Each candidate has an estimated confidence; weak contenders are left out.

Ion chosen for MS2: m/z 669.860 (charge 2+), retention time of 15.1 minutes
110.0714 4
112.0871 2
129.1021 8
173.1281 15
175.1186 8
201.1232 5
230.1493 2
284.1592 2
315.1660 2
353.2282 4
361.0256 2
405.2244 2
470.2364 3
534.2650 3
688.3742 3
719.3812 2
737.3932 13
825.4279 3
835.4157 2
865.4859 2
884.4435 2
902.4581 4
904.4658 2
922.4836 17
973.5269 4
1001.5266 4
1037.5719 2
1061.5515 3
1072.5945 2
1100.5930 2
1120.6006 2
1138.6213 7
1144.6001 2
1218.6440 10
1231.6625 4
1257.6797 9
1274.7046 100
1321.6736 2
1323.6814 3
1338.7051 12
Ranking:
- IM[Oxidation]RPHGNSGVVR, 90%
Calculated mass: 1337.6986 Da | Intensity explained: 24% | Bond coverage: 4 of 11 | Protein: Large ribosomal subunit protein eL33 (G4LY60) | Stretches of unproven order: I1-R3, G6-V11
Fragment matches: 110.0714: H immonium; 112.0871: R-NH3 immonium; 175.1186: y1; 353.2282: b3-CH4SO; 688.3742: y7; 825.4279: y8; 902.4581: b9-CH4SO; 904.4658: y9-H2O; 922.4836: y9; 1001.5266: b10-CH4SO; 1061.5515: y10-NH3; 1100.5930: b11-CH4SO; 1338.7051: parent
Likely co-fragmented peptide: TVTATKPGLHEGK, 2+, precursor 669.88. Ions: 201.1232: b2; 470.2364: y4; 737.3932: y7; 865.4859: y8; 1037.5719: y10; 1138.6213: y11

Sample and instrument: Taxonomy: Schistosoma mansoni. Recorded for this sample: material: male head; time: adult, 45 days after mouse infection; sex: male. The enzyme used for digestion was trypsin.